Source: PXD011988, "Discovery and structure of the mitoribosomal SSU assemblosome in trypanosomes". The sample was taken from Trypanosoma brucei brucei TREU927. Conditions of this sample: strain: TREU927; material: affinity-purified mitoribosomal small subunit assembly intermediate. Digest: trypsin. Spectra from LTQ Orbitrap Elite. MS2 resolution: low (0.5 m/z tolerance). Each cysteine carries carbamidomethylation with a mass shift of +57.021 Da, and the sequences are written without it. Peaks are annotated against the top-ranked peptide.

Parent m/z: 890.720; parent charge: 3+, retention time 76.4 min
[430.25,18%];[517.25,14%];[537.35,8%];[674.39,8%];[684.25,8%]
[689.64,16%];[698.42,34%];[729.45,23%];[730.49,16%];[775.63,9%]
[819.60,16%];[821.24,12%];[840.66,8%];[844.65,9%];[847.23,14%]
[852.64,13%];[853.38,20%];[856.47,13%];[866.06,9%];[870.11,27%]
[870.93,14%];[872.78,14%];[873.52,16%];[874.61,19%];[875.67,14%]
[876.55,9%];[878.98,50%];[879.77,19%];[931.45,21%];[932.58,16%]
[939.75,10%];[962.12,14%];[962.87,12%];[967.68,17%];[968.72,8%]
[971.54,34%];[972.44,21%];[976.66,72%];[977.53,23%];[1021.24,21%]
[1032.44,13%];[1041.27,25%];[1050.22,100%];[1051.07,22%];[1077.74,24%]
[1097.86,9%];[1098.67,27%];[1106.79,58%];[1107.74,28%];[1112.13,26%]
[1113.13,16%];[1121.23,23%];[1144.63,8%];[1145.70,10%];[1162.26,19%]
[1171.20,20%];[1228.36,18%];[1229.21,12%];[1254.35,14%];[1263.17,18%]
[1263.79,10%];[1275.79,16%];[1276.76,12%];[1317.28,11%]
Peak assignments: 430.25 (y3); 517.25 (y4); 729.45 (y6); 844.65 (y7); 931.45 (y8); 1144.63 (y10); 1275.79 (y11); 976.66 (y17++); 1050.22 (y18++); 1106.79 (y19++); 1171.20 (y20++); 1228.36 (y21++); 698.42 (b13++); 971.54 (b18++); 1021.24 (b19++); 1077.74 (b20++); 1121.23 (b21++); 1112.13 (b21-H2O++); 821.24 (y14++ or b15++); 932.58 (y8 M+1); 1276.76 (y11 M+1)
Ranked matches: {"GGTNELFGESYSDMNVSDVLSPWK, carrying a potassium ion in place of a proton (+37.956 Da) at an undetermined site": 0.90}
Source protein: Rhodanese domain-containing protein (Tb06.30P15.560, Q586G5); Protein positions: 164-187; Taxon: Trypanosoma brucei; Observed mass: 2669.138 Da